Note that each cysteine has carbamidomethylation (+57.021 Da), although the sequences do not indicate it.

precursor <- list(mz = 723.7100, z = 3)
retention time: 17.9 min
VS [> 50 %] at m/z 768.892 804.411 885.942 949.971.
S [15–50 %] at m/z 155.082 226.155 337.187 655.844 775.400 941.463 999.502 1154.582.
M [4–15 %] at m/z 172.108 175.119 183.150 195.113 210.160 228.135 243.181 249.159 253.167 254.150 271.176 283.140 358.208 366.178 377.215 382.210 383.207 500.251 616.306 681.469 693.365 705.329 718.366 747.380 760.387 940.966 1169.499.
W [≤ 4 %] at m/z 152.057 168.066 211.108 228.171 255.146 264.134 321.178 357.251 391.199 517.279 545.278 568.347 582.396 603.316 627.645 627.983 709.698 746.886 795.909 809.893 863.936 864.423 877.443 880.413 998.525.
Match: (carb)-KVQYAPERPGPQPTAETTR
Certainty: 99%
Modifications: carbamylation on the N-terminus
Chemical formula: C93H149N29O31
Monoisotopic mass: 2168.0974 Da
Matched intensity: 68%
Taxon: Homo sapiens
Order not shown by the fragments: P6-E7, P9-Q12, P13-E16
Peak identities: 885.942: y16 2+, 768.892: y14 2+, 804.411: y15 2+, 949.971: y17 2+, 999.502: y18 2+, 1154.582: y11, 941.463: y17-NH3 2+, 655.844: y12 2+, 775.400: y7, 155.082: PG internal, 228.135: VQ internal, 175.119: y1, 271.176: b2, 377.215: y3, 382.210: b3-NH3, 254.150: b2-NH3, 616.306: b5-NH3, 940.966: y17-H2O 2+, 172.108: b1, 243.181: a2, 283.140: GPQ internal, 253.167: b2-H2O, 391.199: VQY internal

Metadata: Biological source: Homo sapiens. Sample details: material: lung tissue; clinical group: adjacent non-tumor lung; method: label-free LC-MS/MS, Q Exactive, basic reversed-phase fractionation; fraction: bRPLC fraction 06. The digestion used trypsin. Fragmentation mode: HCD.